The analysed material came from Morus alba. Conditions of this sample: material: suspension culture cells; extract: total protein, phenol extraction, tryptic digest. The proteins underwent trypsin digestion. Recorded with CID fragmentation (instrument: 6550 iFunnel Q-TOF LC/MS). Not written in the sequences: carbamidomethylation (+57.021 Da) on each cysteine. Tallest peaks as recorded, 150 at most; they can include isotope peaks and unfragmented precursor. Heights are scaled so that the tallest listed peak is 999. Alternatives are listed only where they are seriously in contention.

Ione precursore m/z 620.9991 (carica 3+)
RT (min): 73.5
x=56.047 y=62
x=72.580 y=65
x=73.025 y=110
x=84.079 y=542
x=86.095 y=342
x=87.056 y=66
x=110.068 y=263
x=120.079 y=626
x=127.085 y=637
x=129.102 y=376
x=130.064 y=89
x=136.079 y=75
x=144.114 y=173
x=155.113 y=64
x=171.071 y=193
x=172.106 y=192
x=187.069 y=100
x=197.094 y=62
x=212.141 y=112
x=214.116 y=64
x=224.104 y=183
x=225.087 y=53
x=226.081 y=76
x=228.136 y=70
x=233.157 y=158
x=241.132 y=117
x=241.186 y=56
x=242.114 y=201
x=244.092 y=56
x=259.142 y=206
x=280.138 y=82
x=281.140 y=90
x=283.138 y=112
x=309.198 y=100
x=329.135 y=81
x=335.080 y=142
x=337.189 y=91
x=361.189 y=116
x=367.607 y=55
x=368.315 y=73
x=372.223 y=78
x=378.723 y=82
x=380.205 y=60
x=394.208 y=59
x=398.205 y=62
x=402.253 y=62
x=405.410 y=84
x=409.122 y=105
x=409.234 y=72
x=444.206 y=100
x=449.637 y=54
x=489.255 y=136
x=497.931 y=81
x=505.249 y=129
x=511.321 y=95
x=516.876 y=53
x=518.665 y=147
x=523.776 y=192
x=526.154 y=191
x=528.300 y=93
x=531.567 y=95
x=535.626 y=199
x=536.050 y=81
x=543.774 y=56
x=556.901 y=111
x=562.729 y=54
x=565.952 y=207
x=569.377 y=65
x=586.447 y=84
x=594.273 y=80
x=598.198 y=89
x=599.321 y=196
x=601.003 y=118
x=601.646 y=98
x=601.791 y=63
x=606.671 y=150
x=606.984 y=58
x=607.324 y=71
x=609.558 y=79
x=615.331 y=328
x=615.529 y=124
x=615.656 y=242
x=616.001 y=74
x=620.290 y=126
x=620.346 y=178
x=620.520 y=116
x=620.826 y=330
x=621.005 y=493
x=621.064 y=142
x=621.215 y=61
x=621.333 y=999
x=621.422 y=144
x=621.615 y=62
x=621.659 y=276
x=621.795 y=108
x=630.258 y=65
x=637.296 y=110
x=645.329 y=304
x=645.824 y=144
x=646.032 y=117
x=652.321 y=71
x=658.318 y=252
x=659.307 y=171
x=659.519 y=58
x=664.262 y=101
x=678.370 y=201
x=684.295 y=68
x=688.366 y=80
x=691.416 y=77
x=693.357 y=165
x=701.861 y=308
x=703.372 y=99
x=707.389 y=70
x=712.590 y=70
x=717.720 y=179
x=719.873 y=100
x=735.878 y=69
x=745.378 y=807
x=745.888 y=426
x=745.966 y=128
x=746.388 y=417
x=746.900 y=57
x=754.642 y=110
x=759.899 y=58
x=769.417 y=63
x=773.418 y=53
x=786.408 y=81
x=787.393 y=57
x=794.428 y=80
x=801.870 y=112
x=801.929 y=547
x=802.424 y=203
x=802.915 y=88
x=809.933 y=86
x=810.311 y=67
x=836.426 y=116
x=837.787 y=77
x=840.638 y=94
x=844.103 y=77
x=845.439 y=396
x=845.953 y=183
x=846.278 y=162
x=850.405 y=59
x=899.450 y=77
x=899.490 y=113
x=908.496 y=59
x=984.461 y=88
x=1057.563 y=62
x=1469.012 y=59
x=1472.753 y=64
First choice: K(carb)SLSINEFLKPAEGER - probable
Mods: carbamylation on K1; Molecular formula: C81H133N23O27; Calculated mass: 1859.9741 Da; From protein: Hyaluronan/mRNA-binding protein domain-containing protein (L484_024026, W9RPW5); Location: 331-346; Stretches of unproven order: N6-E7, A12-E13, G14-R16
Assigned peaks: immonium L/I at 86.10, immonium N at 87.06, immonium F at 120.08, a1+ at 144.11, b2-H2O+ at 241.13, b2-NH3+ at 242.11, b2+ at 259.14, y5++ at 281.14, y3+ at 361.19, b3+ at 372.22, internal SINE at 444.21, y9++ at 523.78, precursor-NH3+++ at 615.33, y11++ at 645.33, y6+ at 658.32, y12-NH3++ at 693.36, y12++ at 701.86, y13++ at 745.38, y7+ at 786.41, y14++ at 801.93, y14++ isotope at 802.42, y15-H2O++ at 836.43, y15++ at 845.44, y8+ at 899.49, b9-H2O+ at 1057.56, y13-NH3+ at 1472.75